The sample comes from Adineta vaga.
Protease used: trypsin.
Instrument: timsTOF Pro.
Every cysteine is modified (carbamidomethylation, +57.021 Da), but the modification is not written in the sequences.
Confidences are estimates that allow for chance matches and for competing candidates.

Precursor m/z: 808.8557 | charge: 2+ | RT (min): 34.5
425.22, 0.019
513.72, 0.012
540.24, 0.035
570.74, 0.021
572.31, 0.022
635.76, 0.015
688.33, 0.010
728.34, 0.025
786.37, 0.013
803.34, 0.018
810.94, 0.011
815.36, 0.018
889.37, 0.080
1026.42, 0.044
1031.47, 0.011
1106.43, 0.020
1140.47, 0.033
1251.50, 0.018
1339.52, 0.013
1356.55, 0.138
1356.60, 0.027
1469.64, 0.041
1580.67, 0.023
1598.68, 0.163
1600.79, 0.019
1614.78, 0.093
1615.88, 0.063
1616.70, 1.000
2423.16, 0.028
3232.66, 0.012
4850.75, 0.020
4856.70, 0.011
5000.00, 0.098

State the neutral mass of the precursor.
1615.697 Da, where the mass equals 2 times (m/z − 1.00728).

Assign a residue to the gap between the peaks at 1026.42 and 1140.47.
The difference is 114.05, which corresponds to asparagine (N), residue mass 114.04.

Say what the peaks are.
y3 (425.22), y8 2+ (513.72), y4 (540.24), y9 2+ (570.74), b6 (728.34), b7 (815.36), y7 (889.37), y8 (1026.42), y9 (1140.47), y10-H2O (1251.50), y11-NH3 (1339.52), y11 (1356.55), y12 (1469.64), precursor (1616.70)

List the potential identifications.
  FISENHSFDDYSR, confident

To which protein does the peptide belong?
AAA+ ATPase domain-containing protein (EDS130_LOCUS17131, A0A814K1L8, Adineta ricciae), residues 451 to 463 (other genes whose proteins hold it: 2).

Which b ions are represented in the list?
b6 and b7.

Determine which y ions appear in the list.
y3, y4, y7, y8, y9, y11 and y12.

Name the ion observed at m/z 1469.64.
At m/z 1469.64 the ion is y12, which denotes the last 12 residues (ISENHSFDDYSR), charge 1+.